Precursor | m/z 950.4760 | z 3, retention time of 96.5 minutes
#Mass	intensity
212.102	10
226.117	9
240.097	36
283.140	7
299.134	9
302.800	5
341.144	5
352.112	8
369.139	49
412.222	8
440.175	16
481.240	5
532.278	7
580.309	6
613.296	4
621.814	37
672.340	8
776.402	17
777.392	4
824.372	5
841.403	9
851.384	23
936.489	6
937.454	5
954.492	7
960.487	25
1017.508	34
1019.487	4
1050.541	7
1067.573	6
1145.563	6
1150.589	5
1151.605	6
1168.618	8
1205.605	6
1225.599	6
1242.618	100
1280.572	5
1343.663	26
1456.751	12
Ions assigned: 212.102 -> a2, 226.117 -> int. PQ, 240.097 -> b2, 283.140 -> int. PQG, 299.134 -> int. PSN, 341.144 -> a3, 352.112 -> b3-NH3, 369.139 -> b3, 440.175 -> b4, 532.278 -> y4, 613.296 -> y11-NH3^2+, 621.814 -> y11^2+, 672.340 -> y12^2+, 776.402 -> y6, 851.384 -> b8, 960.487 -> y8, 1017.508 -> y9, 1145.563 -> y10, 1205.605 -> y22^2+, 1225.599 -> y11-NH3, 1242.618 -> y11, 1280.572 -> b12, 1343.663 -> y12, 1456.751 -> y13
Proposed sequence: (-17.03)-QQEAPSNLSVNELLTPQGPSPFTQQR (prob. 99%)
Chemical formula: C123H193N35O43 | Precursor error: +2.5 ppm | Bonds covered: 13 of 25 | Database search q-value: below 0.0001 | Species: Mus musculus | Order taken from the database: Q1-Q2, P5-L8, S9-E12, P19-S20, P21-F22, T23-R26

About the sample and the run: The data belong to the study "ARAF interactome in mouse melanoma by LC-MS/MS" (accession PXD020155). Species of origin: Mus musculus. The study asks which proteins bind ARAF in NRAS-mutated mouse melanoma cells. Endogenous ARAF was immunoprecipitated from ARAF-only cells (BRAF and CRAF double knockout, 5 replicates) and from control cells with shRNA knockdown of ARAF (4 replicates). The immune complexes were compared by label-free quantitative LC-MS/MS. Sample details: strain: NRAS-mutated mouse melanoma cells; material: cultured melanoma cells; medium: HAM F-12 with 10% fetal bovine serum; extract: anti-ARAF immunoprecipitation, on-bead tryptic digest. Digested with trypsin. The mass spectrometer used was Q Exactive HF-X, with HCD as the fragmentation method.